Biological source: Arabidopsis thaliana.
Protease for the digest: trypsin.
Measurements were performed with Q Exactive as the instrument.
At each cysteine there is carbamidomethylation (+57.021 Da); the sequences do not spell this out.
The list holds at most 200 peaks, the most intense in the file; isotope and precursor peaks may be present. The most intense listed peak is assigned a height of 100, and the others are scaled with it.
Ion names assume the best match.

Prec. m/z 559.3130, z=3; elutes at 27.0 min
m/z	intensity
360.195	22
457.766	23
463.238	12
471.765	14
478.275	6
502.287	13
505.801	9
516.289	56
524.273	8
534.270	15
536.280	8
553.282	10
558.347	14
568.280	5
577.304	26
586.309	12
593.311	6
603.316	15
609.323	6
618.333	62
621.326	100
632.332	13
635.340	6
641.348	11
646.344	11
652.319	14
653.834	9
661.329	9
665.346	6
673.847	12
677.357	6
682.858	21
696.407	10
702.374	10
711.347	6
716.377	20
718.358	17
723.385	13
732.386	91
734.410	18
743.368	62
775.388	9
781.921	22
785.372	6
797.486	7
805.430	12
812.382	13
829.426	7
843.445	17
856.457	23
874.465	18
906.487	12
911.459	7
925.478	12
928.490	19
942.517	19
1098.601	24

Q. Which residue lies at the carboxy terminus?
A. It is lysine (K).

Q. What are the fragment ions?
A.
mz,ion
524.273,y(4)
621.326,y(5) +P
734.410,y(6) +L
928.490,y(8) +GH
1098.601,y(10) +GL
618.333,y(11)^2 +H
682.858,y(12)^2 +E
732.386,y(13)^2 +V
781.921,y(14)^2 +V
942.517,b(9)
471.765,b(9)^2
603.316,y(5)-H2O
911.459,y(8)-NH3
609.323,y(11)-H2O^2
673.847,y(12)-H2O^2
723.385,y(13)-H2O^2

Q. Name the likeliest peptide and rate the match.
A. LVVEHGLGHLPFTEK
Confidence in the match: 0.99
Alternative assignments: none close

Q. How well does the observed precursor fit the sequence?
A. With a calculated m/z of 559.3104, the error comes to +4.7 ppm.

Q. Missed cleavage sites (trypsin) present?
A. The peptide contains none.

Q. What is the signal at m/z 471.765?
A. m/z 471.765 is b(9)^2: the first 9 residues (LVVEHGLGH), charge 2+.